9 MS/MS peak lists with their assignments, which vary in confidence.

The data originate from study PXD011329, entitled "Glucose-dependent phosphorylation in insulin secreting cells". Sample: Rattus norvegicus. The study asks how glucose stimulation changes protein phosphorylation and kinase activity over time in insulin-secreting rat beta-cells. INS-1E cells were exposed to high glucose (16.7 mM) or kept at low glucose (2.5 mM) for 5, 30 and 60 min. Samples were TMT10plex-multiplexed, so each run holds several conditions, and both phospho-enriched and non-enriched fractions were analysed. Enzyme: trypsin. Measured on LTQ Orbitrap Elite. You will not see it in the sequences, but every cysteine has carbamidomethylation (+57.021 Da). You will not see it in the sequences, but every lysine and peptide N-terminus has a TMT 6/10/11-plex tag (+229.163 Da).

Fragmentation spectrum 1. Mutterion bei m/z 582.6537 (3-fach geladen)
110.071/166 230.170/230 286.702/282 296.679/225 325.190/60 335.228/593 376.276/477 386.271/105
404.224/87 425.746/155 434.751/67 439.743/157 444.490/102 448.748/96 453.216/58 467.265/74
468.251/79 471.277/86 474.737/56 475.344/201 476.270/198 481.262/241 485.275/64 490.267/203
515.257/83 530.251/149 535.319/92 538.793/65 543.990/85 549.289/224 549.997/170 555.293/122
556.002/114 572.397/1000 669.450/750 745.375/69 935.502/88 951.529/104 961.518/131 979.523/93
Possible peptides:
* RHS[Phospho]GTGATPPVK: 0.99
Precursor mass error: +0.1 ppm
Peak assignments:
110.071/166(immonium H) 230.170/230(cleaved tag) 286.702/282(y3 2+) 296.679/225(b3-H3PO4 2+) 325.190/60(b4-H3PO4 2+) 335.228/593(y4 2+) 376.276/477(y1) 386.271/105(b1)
404.224/87(b6-H3PO4 2+) 425.746/155(unknown) 434.751/67(unknown) 439.743/157(b7-H3PO4 2+) 444.490/102(unknown) 448.748/96(unknown) 453.216/58(b6 2+) 467.265/74(unknown)
468.251/79(unknown) 471.277/86(unknown) 474.737/56(unknown) 475.344/201(y2) 476.270/198(unknown) 481.262/241(unknown) 485.275/64(unknown) 490.267/203(b8-H3PO4 2+)
515.257/83(unknown) 530.251/149(b8-H2O 2+) 535.319/92(unknown) 538.793/65(b9-H3PO4 2+) 543.990/85(unknown) 549.289/224(unknown) 549.997/170(prec-H3PO4 3+) 555.293/122(unknown)
556.002/114(unknown) 572.397/1000(y3) 669.450/750(y4) 745.375/69(unknown) 935.502/88(unknown) 951.529/104(unknown) 961.518/131(unknown) 979.523/93(b8-H3PO4)

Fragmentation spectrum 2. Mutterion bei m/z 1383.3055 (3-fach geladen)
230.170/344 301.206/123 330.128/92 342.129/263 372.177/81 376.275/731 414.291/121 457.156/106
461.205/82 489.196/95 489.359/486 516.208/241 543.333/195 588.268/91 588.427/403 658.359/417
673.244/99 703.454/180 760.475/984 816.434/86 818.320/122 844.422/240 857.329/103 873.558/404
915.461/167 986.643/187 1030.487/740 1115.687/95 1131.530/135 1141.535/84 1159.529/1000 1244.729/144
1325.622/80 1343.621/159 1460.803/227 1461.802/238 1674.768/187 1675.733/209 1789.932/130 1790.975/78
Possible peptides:
* ALENGEADEPS[Phospho]FSDPEDFVDDVSEEELLGDVLK: 0.50
* ALENGEADEPSFS[Phospho]DPEDFVDDVSEEELLGDVLK: 0.40
The peaks do not settle the modification site.
Protein: Eukaryotic translation initiation factor 3 subunit B (Eif3b, Q4G061)
Peak assignments for the first candidate:
230.170/344(cleaved tag) 301.206/123(b1) 330.128/92(internal-VDD) 342.129/263(internal-DEP) 372.177/81(internal-EEL) 376.275/731(y1) 414.291/121(b2) 457.156/106(internal-DPED)
461.205/82(unknown) 489.196/95(internal-PEDF) 489.359/486(y2) 516.208/241(unknown) 543.333/195(b3) 588.268/91(internal-PEDFV) 588.427/403(y3) 658.359/417(unknown)
673.244/99(unknown) 703.454/180(y4) 760.475/984(y5) 816.434/86(unknown) 818.320/122(unknown) 844.422/240(unknown) 857.329/103(unknown) 873.558/404(y6)
915.461/167(unknown) 986.643/187(y7) 1030.487/740(unknown) 1115.687/95(y8) 1131.530/135(unknown) 1141.535/84(unknown) 1159.529/1000(unknown) 1244.729/144(y9)
1325.622/80(unknown) 1343.621/159(unknown) 1460.803/227(y11) 1461.802/238(y11 isotope) 1674.768/187(unknown) 1675.733/209(unknown) 1789.932/130(y14) 1790.975/78(unknown)

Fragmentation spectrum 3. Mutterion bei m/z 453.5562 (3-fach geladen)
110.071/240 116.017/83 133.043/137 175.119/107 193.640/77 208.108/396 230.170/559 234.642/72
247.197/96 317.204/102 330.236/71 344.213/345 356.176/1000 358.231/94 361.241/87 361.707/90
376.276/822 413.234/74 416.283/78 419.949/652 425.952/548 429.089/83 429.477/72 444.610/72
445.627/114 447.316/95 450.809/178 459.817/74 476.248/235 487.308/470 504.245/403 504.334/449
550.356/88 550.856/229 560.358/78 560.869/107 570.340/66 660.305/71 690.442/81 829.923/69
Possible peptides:
* NCSS[Phospho]PQK: 0.85
* NCS[Phospho]SPQK: 0.15
The peaks do not settle the modification site.
Precursor mass error: +0.1 ppm
Protein: Myosin light chain kinase, smooth muscle (Mylk, D3ZFU9)
Peak assignments for the first candidate:
110.071/240(unknown) 116.017/83(unknown) 133.043/137(immonium C(cam)) 175.119/107(unknown) 193.640/77(unknown) 208.108/396(unknown) 230.170/559(cleaved tag) 234.642/72(unknown)
247.197/96(unknown) 317.204/102(unknown) 330.236/71(unknown) 344.213/345(b1) 356.176/1000(unknown) 358.231/94(unknown) 361.241/87(unknown) 361.707/90(unknown)
376.276/822(y1) 413.234/74(unknown) 416.283/78(unknown) 419.949/652(unknown) 425.952/548(unknown) 429.089/83(unknown) 429.477/72(unknown) 444.610/72(unknown)
445.627/114(unknown) 447.316/95(unknown) 450.809/178(unknown) 459.817/74(unknown) 476.248/235(a2) 487.308/470(y2-NH3) 504.245/403(b2) 504.334/449(y2)
550.356/88(unknown) 550.856/229(unknown) 560.358/78(unknown) 560.869/107(unknown) 570.340/66(unknown) 660.305/71(b4-H3PO4) 690.442/81(unknown) 829.923/69(unknown)

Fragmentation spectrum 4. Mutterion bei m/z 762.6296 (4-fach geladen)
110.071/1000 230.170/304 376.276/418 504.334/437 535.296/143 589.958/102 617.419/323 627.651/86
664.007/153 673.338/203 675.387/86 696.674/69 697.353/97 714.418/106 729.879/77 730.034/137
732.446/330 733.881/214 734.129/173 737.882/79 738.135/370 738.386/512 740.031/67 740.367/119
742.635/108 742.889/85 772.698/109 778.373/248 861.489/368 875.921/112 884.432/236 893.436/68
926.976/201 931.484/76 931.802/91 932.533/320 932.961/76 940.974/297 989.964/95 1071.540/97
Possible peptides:
* RTQSS[Phospho]GQDGRPQEELHAEDLQK: 0.40
* RTQS[Phospho]SGQDGRPQEELHAEDLQK: 0.30
* RT[Phospho]QSSGQDGRPQEELHAEDLQK: 0.20
The peaks do not settle the modification site.
Protein: Phosphatidylinositol 4-phosphate 5-kinase type-1 gamma (Pip5k1c, Q5I6B8)
Peak assignments for the first candidate:
110.071/1000(immonium H) 230.170/304(cleaved tag) 376.276/418(y1) 504.334/437(y2) 535.296/143(y7 2+) 589.958/102(unknown) 617.419/323(y3) 627.651/86(unknown)
664.007/153(unknown) 673.338/203(unknown) 675.387/86(unknown) 696.674/69(unknown) 697.353/97(unknown) 714.418/106(unknown) 729.879/77(unknown) 730.034/137(unknown)
732.446/330(y4) 733.881/214(unknown) 734.129/173(unknown) 737.882/79(unknown) 738.135/370(prec-H3PO4 4+) 738.386/512(prec-H3PO4 4+ isotope) 740.031/67(unknown) 740.367/119(unknown)
742.635/108(unknown) 742.889/85(unknown) 772.698/109(b18 3+) 778.373/248(unknown) 861.489/368(y5) 875.921/112(unknown) 884.432/236(b14-H3PO4 2+) 893.436/68(unknown)
926.976/201(unknown) 931.484/76(y14-NH3 2+) 931.802/91(unknown) 932.533/320(y6) 932.961/76(unknown) 940.974/297(b15-H3PO4 2+) 989.964/95(b15 2+) 1071.540/97(b8-H3PO4)

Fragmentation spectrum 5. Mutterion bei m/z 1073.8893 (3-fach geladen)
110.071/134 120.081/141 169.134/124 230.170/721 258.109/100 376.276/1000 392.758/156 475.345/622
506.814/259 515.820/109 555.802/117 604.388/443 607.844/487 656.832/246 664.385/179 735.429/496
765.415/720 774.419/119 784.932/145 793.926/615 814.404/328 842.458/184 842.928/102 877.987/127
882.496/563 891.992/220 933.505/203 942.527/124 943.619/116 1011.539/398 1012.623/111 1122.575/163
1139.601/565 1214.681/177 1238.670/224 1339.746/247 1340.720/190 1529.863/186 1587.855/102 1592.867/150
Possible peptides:
* QKS[Phospho]LDSDLSDGPVTVQEFMEVK: 0.99
Precursor mass error: +2.2 ppm
Protein: ARF GTPase-activating protein GIT2 (Git2, Q66H91)
Peak assignments:
110.071/134(unknown) 120.081/141(immonium F) 169.134/124(unknown) 230.170/721(cleaved tag) 258.109/100(internal-QE) 376.276/1000(y1) 392.758/156(b3-H3PO4 2+) 475.345/622(y2)
506.814/259(b5-H3PO4 2+) 515.820/109(unknown) 555.802/117(b5 2+) 604.388/443(y3) 607.844/487(b7-H3PO4 2+) 656.832/246(b7 2+) 664.385/179(b8-H3PO4 2+) 735.429/496(y4)
765.415/720(b10-H3PO4 2+) 774.419/119(unknown) 784.932/145(unknown) 793.926/615(b11-H3PO4 2+) 814.404/328(b10 2+) 842.458/184(b12-H3PO4 2+) 842.928/102(unknown) 877.987/127(unknown)
882.496/563(unknown) 891.992/220(b13-H3PO4 2+) 933.505/203(unknown) 942.527/124(unknown) 943.619/116(unknown) 1011.539/398(y6) 1012.623/111(b5-H3PO4) 1122.575/163(y7-NH3)
1139.601/565(y7) 1214.681/177(b7-H3PO4) 1238.670/224(y8) 1339.746/247(unknown) 1340.720/190(unknown) 1529.863/186(unknown) 1587.855/102(unknown) 1592.867/150(y12)

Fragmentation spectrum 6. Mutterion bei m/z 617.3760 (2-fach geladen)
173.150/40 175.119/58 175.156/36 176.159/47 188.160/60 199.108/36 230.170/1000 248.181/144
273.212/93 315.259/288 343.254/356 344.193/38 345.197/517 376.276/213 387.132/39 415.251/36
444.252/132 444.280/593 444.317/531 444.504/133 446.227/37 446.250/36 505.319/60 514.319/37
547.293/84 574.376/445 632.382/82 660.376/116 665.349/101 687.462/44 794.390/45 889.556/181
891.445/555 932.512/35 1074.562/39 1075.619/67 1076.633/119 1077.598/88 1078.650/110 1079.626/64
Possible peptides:
* GQVALCK: 0.40
Peak assignments:
173.150/40(unknown) 175.119/58(unknown) 175.156/36(unknown) 176.159/47(unknown) 188.160/60(unknown) 199.108/36(unknown) 230.170/1000(cleaved tag) 248.181/144(unknown)
273.212/93(unknown) 315.259/288(unknown) 343.254/356(unknown) 344.193/38(unknown) 345.197/517(unknown) 376.276/213(y1) 387.132/39(unknown) 415.251/36(b2)
444.252/132(unknown) 444.280/593(unknown) 444.317/531(unknown) 444.504/133(unknown) 446.227/37(unknown) 446.250/36(unknown) 505.319/60(unknown) 514.319/37(b3)
547.293/84(unknown) 574.376/445(unknown) 632.382/82(unknown) 660.376/116(unknown) 665.349/101(unknown) 687.462/44(unknown) 794.390/45(unknown) 889.556/181(unknown)
891.445/555(unknown) 932.512/35(unknown) 1074.562/39(unknown) 1075.619/67(unknown) 1076.633/119(unknown) 1077.598/88(unknown) 1078.650/110(unknown) 1079.626/64(unknown)

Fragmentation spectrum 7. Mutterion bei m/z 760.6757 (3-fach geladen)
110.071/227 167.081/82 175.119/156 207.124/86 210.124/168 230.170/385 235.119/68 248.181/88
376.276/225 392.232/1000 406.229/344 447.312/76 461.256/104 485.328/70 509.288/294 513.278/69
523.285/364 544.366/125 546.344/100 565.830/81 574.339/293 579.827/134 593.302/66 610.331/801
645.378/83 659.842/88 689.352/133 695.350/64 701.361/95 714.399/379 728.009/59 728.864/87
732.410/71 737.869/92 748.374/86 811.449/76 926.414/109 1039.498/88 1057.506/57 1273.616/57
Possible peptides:
* SSGLAS[Phospho]PPHLCSS[Phospho]PPGPSR: 0.85
* SSGLAS[Phospho]PPHLCS[Phospho]SPPGPSR: 0.10
The peaks do not settle the modification site.
Precursor mass error: +1.9 ppm
Peak assignments for the first candidate:
110.071/227(immonium H) 167.081/82(unknown) 175.119/156(y1) 207.124/86(internal-PH-CO) 210.124/168(unknown) 230.170/385(cleaved tag) 235.119/68(internal-PH) 248.181/88(unknown)
376.276/225(unknown) 392.232/1000(unknown) 406.229/344(unknown) 447.312/76(unknown) 461.256/104(b3) 485.328/70(unknown) 509.288/294(unknown) 513.278/69(y5)
523.285/364(b9-H3PO4 2+) 544.366/125(unknown) 546.344/100(a4) 565.830/81(unknown) 574.339/293(b4) 579.827/134(b10-H3PO4 2+) 593.302/66(y6-NH3) 610.331/801(y6)
645.378/83(b5) 659.842/88(b11-H3PO4 2+) 689.352/133(unknown) 695.350/64(unknown) 701.361/95(unknown) 714.399/379(b6-H3PO4) 728.009/59(prec-H3PO4 3+) 728.864/87(unknown)
732.410/71(unknown) 737.869/92(unknown) 748.374/86(unknown) 811.449/76(b7-H3PO4) 926.414/109(y9-H3PO4) 1039.498/88(y10-H3PO4) 1057.506/57(unknown) 1273.616/57(y12-H3PO4)

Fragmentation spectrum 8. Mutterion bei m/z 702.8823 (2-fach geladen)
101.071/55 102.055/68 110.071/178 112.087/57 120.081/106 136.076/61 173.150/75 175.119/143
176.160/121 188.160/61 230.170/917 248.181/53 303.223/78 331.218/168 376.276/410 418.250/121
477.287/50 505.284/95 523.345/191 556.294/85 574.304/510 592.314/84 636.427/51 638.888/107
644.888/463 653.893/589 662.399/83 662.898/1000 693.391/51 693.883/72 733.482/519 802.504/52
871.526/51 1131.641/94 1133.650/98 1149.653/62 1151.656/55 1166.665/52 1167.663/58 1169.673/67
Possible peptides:
* TSSS[Phospho]PLFK: 0.99
Precursor mass error: +2.4 ppm
Protein: PHD finger protein 3 (Phf3, D3ZKI5)
Peak assignments:
101.071/55(unknown) 102.055/68(unknown) 110.071/178(unknown) 112.087/57(unknown) 120.081/106(immonium F) 136.076/61(unknown) 173.150/75(unknown) 175.119/143(unknown)
176.160/121(unknown) 188.160/61(unknown) 230.170/917(cleaved tag) 248.181/53(unknown) 303.223/78(a1) 331.218/168(b1) 376.276/410(y1) 418.250/121(b2)
477.287/50(a3) 505.284/95(b3) 523.345/191(y2) 556.294/85(unknown) 574.304/510(b4-H3PO4) 592.314/84(unknown) 636.427/51(y3) 638.888/107(unknown)
644.888/463(unknown) 653.893/589(prec-H3PO4 2+) 662.399/83(unknown) 662.898/1000(unknown) 693.391/51(unknown) 693.883/72(unknown) 733.482/519(y4) 802.504/52(y5-H3PO4)
871.526/51(unknown) 1131.641/94(unknown) 1133.650/98(unknown) 1149.653/62(unknown) 1151.656/55(unknown) 1166.665/52(unknown) 1167.663/58(unknown) 1169.673/67(unknown)

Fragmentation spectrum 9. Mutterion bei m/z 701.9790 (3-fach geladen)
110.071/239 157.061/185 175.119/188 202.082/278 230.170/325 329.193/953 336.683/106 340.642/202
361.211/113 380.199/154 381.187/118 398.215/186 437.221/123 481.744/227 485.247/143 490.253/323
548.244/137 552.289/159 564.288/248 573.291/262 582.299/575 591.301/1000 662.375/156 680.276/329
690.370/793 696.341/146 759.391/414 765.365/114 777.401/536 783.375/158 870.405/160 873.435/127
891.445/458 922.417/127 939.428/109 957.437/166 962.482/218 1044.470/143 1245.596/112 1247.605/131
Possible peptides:
* METVSNASSSSNPSS[Phospho]PGR: 0.98
Precursor mass error: +0.4 ppm
Peak assignments:
110.071/239(unknown) 157.061/185(unknown) 175.119/188(y1) 202.082/278(internal-SN) 230.170/325(cleaved tag) 329.193/953(y3) 336.683/106(unknown) 340.642/202(y6 2+)
361.211/113(b1) 380.199/154(unknown) 381.187/118(unknown) 398.215/186(y4-H3PO4) 437.221/123(unknown) 481.744/227(unknown) 485.247/143(y5-H3PO4) 490.253/323(b2)
548.244/137(unknown) 552.289/159(unknown) 564.288/248(unknown) 573.291/262(b3-H2O) 582.299/575(y6-H3PO4) 591.301/1000(b3) 662.375/156(a4) 680.276/329(y6)
690.370/793(b4) 696.341/146(y7-H3PO4) 759.391/414(b5-H2O) 765.365/114(unknown) 777.401/536(b5) 783.375/158(y8-H3PO4) 870.405/160(y9-H3PO4) 873.435/127(b6-H2O)
891.445/458(b6) 922.417/127(unknown) 939.428/109(unknown) 957.437/166(y10-H3PO4) 962.482/218(b7) 1044.470/143(y11-H3PO4) 1245.596/112(unknown) 1247.605/131(unknown)